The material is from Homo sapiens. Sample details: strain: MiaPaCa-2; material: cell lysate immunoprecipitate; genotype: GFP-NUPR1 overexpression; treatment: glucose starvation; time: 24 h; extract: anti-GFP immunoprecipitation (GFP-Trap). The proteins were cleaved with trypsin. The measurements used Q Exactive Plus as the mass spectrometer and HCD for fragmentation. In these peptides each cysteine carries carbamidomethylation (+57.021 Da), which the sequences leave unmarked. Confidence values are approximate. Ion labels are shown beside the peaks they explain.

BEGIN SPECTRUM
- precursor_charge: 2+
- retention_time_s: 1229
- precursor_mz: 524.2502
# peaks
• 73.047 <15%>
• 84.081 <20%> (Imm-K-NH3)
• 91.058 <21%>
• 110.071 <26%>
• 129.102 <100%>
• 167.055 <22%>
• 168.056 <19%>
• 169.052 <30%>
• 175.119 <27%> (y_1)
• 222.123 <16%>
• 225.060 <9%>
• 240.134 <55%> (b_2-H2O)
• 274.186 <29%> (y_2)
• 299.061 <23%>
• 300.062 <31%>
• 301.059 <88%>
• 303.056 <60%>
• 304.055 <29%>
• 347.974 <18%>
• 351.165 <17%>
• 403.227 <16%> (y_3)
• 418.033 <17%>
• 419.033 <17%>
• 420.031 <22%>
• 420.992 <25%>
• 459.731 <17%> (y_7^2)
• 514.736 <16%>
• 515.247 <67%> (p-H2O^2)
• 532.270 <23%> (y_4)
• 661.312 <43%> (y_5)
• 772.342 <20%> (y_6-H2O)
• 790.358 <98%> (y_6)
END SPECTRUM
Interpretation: EKEEEEVR, confident, 99%
Mods: none
Calculated mass: 1046.4880 Da
Species: Homo sapiens
Neutral mass: 1046.486 Da